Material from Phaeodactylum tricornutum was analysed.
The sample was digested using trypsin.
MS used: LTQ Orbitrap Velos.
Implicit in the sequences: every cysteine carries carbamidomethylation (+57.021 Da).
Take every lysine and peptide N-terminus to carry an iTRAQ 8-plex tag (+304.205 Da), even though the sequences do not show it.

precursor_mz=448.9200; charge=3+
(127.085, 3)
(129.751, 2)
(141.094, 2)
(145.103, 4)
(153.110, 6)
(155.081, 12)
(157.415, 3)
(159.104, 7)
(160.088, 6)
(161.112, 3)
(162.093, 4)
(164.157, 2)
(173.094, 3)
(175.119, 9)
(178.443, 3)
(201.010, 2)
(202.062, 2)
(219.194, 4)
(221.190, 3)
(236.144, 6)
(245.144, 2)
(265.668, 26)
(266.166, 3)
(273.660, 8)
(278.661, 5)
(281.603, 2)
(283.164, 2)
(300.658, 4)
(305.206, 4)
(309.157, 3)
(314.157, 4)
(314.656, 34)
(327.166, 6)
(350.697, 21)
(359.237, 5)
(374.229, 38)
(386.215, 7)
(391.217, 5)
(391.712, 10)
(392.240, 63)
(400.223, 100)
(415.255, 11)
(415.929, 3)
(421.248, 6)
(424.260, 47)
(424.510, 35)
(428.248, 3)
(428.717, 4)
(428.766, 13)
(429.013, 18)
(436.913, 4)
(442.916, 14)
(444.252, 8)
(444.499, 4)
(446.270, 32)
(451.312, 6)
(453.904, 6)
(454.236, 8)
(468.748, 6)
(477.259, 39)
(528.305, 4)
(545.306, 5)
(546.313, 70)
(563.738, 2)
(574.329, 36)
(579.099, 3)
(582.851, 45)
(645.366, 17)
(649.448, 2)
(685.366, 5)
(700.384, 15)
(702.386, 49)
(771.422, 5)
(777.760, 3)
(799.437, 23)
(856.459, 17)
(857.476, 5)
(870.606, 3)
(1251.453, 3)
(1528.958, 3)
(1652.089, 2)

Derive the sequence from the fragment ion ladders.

The precursor m/z of 448.9200 at charge 3+ translates to a neutral mass of 1343.738 Da.

y series, read from the C-terminus, starting from water plus a proton (19.018):
y1 175.119: +156.101 = R
y3 359.237: +184.118 = a gap, perhaps A + L/I
y4 446.270: +87.033 = S
y5 574.329: +128.059 = Q
y6 645.366: +71.037 = A
y7 702.386: +57.020 = G
y8 799.437: +97.051 = P
y9 856.459: +57.022 = G
How far from the last y ion to MH+? 488.29 = a gap, perhaps P + S, after taking off the terminal +304.21

b ladder, starting at 1.007 for a proton, read from the N-terminus:
b1 392.240: +391.233 = S with the terminal +304.21
b3 546.313: +154.073 = a gap, perhaps G + P
b5 700.384: +154.071 = a gap, perhaps G + P
b6 771.422: +71.038 = A

Across the two ladders, b 392.240 to the complement of y 856.459: 97.05 = P

These singly charged ions give only part of the sequence: SPGPGAQS[184.118 Da]R.

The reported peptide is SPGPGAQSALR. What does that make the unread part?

- AL: calculated 184.121, observed 184.118
Whole peptide: calculated 1343.746 Da, measured 1343.738.

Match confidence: very high
Marked peaks:
127.085	int PG-28
155.081	int PG
175.119	y1
278.661	y5-18^2
359.237	y3
391.217	y8-18^2
391.712	y8-17^2
392.240	b1
400.223	y8^2
442.916	parent-18^3
446.270	y4
468.748	y10-17^2
477.259	y10^2
528.305	b3-18
546.313	b3
574.329	y5
645.366	y6
685.366	y7-17
700.384	b5
702.386	y7
771.422	b6
799.437	y8
856.459	y9